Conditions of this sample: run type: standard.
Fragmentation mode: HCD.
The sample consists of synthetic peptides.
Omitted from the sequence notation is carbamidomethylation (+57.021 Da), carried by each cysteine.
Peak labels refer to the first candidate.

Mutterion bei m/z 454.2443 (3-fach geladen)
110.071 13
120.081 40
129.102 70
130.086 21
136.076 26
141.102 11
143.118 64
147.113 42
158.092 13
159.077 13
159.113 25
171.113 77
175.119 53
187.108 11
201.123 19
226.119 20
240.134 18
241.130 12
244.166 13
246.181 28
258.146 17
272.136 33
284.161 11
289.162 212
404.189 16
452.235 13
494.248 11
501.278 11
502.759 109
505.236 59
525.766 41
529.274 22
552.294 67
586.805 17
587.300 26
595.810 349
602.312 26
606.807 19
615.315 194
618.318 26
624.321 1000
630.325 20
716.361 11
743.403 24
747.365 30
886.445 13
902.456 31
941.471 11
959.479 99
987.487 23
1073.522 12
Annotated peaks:
y11++	624.321
y10++	595.810
y2	289.162
y11-H2O++	615.315
y8++	502.759
b2	171.113
y9++	552.294
a2	143.118
y4	505.236
y1	175.119
y2-NH3	272.136
y6	747.365
y5	618.318
y10-NH3++	587.300
int. SV-CO	159.113
b7	743.403
y8-NH3	987.487
int. VT	201.123
b3-H2O	240.134
y10-H2O++	586.805
b3	258.146
y3	404.189
y7++	452.235
y7-NH3	886.445
y1-NH3	158.092
y8-NH3++	494.248
int. SV	187.108
Assignment: LGSVTREITDNR
Est. probability: 99%
Modifications: none
Monoisotopic mass: 1359.7106 Da
Mass error: +0.3 ppm
Bonds covered: 11 of 11
Precursor neutral mass: 1359.711 Da
Residues the ladder does not order: none